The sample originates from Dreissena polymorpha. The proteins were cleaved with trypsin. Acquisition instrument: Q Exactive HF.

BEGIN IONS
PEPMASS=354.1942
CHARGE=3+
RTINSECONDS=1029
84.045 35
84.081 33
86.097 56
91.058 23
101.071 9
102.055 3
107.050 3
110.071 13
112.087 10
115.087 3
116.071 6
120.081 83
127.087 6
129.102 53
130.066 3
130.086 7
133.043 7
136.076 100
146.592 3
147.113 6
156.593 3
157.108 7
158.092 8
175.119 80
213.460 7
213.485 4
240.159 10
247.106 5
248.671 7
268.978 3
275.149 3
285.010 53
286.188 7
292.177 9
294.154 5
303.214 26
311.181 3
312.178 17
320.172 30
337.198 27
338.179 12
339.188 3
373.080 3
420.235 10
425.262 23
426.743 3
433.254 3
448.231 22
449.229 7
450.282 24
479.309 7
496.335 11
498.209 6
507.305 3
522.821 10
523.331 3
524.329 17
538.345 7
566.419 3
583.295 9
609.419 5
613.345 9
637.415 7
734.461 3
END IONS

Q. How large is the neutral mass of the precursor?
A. Result 1059.561 Da; calc: (m/z − 1.00728) × 3.

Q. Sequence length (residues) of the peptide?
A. Number of residues: 7.

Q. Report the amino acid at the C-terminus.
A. Arginine, R.

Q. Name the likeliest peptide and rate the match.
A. RYQYFKR
Reliability: high, 99%

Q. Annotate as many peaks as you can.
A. 136.076: imm Y, 120.081: imm F, 175.119: y1, 84.045: imm Q-17, 84.081: imm K-17, 320.172: b2, 303.214: y2, 450.282: y3, 448.231: b3, 420.235: a3, 112.087: imm R-17, 613.345: y4, 101.071: imm Q, 292.177: a2, 158.092: y1-17, 286.188: y2-17, 157.108: y1-18, 433.254: y3-17

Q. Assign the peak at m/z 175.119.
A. Assignment for m/z 175.119: y1, i.e. the last residue (R), charge 1+.

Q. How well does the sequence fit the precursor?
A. m/z calculated: 354.1944. Resulting error: -0.6 ppm.